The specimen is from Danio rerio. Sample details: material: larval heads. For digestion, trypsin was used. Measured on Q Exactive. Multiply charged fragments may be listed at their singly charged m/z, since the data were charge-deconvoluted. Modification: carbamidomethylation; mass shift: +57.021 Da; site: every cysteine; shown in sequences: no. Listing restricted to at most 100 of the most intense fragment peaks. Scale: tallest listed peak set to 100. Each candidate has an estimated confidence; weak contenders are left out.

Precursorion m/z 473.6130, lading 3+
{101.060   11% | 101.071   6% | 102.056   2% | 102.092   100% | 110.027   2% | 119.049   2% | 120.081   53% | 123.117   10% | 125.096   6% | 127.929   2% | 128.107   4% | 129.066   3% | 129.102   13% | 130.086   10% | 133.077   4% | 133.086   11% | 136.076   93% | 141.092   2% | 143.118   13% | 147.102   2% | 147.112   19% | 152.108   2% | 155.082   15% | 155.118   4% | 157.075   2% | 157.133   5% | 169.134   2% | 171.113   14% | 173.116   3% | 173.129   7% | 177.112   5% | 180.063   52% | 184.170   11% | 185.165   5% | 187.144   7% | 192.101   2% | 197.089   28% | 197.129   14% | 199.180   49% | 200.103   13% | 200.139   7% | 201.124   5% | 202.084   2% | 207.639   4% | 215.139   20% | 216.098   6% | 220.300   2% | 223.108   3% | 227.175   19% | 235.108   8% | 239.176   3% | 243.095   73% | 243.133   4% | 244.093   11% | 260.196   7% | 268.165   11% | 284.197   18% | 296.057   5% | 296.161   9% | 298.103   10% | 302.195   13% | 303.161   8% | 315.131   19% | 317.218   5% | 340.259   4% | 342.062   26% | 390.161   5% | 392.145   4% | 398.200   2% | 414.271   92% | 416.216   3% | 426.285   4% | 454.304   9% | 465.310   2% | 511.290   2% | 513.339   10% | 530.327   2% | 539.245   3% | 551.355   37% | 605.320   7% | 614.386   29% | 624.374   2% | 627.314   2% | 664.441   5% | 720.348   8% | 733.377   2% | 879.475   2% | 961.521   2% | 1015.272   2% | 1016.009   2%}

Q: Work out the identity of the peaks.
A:
| m/z | ion |
|---|---|
| 147.112 | y1+ |
| 260.196 | y2+ |
| 317.218 | y3+ |
| 414.271 | y4+ |
| 207.639 | y4++ |
| 513.339 | y5+ |
| 614.386 | y6+ |
| 227.175 | b2+ |
| 340.259 | b3+ |
| 129.102 | y1-H2O+ |
| 130.086 | y1-NH3+ |
| 624.374 | b6-H2O+ |
| 199.180 | a2+ |
| 268.165 | int PGL |
| 416.216 | int LTNS |
| 136.076 | immonium Y |

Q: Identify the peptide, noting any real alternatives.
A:
1. LILTNSYTVPGLK	99%

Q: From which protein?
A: Titin isoform X1 (ttn.1, A0AC58GHJ4), residues 10039 to 10051.

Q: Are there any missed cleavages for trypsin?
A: None.

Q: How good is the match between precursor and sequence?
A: Error -0.6 ppm vs. calculated m/z 473.6133.